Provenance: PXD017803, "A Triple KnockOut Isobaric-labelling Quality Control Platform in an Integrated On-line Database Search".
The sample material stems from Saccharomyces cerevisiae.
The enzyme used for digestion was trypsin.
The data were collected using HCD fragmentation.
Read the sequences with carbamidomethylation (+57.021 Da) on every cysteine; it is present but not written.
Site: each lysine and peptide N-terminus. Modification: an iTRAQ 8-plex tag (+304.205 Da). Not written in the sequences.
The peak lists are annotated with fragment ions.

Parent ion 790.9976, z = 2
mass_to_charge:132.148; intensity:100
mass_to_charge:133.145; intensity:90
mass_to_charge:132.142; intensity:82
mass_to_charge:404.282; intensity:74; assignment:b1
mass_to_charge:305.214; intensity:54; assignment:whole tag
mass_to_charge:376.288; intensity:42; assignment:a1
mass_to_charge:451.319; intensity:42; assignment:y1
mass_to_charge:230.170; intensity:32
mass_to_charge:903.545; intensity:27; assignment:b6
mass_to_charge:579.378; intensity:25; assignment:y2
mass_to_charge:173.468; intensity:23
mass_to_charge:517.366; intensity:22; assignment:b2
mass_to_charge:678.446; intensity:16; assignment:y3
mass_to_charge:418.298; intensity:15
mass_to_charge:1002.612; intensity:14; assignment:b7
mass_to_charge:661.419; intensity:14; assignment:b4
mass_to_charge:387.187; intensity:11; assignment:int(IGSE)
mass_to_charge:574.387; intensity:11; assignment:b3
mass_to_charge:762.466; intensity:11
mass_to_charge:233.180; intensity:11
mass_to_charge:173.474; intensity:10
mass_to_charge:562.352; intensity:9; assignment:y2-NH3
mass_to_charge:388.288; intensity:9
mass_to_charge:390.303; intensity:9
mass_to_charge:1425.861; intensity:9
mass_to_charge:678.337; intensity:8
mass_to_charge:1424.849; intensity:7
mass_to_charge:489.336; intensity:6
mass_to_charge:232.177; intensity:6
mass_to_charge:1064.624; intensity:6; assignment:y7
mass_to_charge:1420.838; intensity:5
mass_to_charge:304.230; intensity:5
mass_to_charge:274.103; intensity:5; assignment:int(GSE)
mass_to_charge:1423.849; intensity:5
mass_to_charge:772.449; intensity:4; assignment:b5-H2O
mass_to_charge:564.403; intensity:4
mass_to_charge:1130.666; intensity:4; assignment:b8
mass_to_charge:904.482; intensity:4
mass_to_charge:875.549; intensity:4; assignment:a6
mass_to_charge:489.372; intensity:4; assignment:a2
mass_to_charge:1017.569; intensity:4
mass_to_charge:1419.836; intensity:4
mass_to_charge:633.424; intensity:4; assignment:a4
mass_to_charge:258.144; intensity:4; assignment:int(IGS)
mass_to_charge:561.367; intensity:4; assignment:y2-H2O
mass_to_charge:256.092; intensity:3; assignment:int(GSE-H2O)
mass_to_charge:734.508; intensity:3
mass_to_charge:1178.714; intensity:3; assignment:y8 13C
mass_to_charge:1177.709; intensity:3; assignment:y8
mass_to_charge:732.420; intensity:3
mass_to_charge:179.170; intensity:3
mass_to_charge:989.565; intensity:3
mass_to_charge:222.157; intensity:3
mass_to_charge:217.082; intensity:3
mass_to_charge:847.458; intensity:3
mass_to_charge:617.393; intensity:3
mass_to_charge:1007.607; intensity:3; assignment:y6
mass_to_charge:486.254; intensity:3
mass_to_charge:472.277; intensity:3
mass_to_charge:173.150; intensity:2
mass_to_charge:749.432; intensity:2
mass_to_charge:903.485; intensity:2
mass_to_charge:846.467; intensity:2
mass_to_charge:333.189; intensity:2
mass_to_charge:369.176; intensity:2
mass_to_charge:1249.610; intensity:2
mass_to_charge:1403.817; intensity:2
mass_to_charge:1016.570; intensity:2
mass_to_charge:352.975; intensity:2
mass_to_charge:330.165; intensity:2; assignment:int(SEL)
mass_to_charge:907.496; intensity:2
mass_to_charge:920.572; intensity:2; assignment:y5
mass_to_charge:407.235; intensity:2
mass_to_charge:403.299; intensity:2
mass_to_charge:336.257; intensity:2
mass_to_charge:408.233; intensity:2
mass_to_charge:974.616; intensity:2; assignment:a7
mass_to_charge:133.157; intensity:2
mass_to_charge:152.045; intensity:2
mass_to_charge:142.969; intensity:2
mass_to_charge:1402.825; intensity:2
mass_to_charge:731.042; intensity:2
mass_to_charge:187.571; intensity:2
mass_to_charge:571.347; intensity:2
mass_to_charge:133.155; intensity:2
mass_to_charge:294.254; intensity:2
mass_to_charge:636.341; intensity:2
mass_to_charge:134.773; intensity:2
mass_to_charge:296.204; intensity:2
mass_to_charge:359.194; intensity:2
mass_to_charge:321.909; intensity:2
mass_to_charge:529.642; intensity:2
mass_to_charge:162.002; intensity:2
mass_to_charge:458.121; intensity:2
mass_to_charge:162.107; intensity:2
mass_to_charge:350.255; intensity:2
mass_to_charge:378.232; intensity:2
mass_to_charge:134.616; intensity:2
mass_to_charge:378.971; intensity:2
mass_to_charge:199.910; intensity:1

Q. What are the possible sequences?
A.
* VIGSELVQK | 0.99

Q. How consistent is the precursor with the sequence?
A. theoretical_mz=790.9952; error=+3.0 ppm.